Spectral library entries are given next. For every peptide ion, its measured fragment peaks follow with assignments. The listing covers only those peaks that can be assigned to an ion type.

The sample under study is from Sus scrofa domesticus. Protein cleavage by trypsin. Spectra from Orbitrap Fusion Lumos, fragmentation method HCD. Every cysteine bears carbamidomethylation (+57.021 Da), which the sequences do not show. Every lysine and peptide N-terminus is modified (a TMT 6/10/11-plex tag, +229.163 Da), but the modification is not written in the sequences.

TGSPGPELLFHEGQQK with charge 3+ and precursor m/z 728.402
110.071 33 imm. H
120.081 13 imm. F
155.081 9 PG internal
227.102 14 PE internal
230.170 100 cleaved tag
267.108 11 HE internal
285.134 13 FH internal
331.217 9 b1
376.275 45 y1
381.176 11 PGPE internal
388.240 9 b2
447.276 12 a3
475.271 45 b3
478.261 10 y6++
504.334 20 y2
629.345 53 b5
689.414 52 y4
818.456 38 y5
827.446 21 a7
855.440 81 b7
940.529 14 a8
955.514 22 y6
968.524 38 b8
1081.607 24 b9
1102.584 10 y7
1228.675 12 b10
ID confidence: 99%

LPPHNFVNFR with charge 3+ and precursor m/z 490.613
110.071 12 imm. H
120.081 8 imm. F
158.092 5 y1-NH3
175.119 13 y1
230.170 81 cleaved tag
305.160 5 y2-NH3
315.259 13 a1
343.254 100 b1
419.202 4 y3-NH3
436.229 5 y3
440.306 10 b2
535.298 6 y4
682.365 7 y5
796.407 13 y6
ID confidence: 99%

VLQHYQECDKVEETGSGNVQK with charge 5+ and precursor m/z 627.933
110.071 31 imm. H
136.076 18 imm. Y
230.170 98 cleaved tag
329.238 18 b1
354.224 41 b4++
376.276 100 y1
435.755 16 b5++
442.323 23 b2
487.308 39 y2-NH3
499.784 23 b6++
504.334 88 y2
564.306 15 b7++
570.381 87 b3
587.311 29 b10+++
603.402 11 y3
620.333 23 b11+++
663.348 14 b12+++
679.445 12 a4
701.834 10 b9++
706.366 11 b13+++
707.440 40 b4
ID confidence: 99%

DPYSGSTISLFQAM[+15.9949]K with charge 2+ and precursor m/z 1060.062
120.081 6 imm. F
136.075 6 imm. Y
230.170 100 cleaved tag
233.128 17 PY-CO internal
261.123 7 PY internal
345.197 88 b1
376.275 22 y1
442.250 7 b2
459.312 21 y2-CH4SO
530.350 22 y3-CH4SO
577.318 17 a3
605.313 15 b3
658.408 13 y4-CH4SO
664.350 8 a4
692.345 13 b4
749.367 14 b5
805.476 12 y5-CH4SO
808.403 10 a6
836.398 16 b6
909.451 8 a7
918.561 6 y6-CH4SO
919.435 14 b7-H2O
937.445 21 b7
1005.592 14 y7-CH4SO
1022.534 7 a8
1050.529 14 b8
1119.550 16 b9-H2O
1137.560 16 b9
ID confidence: 99%

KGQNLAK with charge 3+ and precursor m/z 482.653
230.170 100 cleaved tag
376.275 46 y1
386.757 17 b3++
429.302 6 y2-H2O
443.779 46 b4++
447.313 39 y2
476.976 7 precursor-NH3+++
500.321 15 b5++
535.839 9 b6++
560.397 12 y3
587.427 7 b1
674.439 12 y4
859.518 16 y6
886.549 10 b4
ID confidence: 99%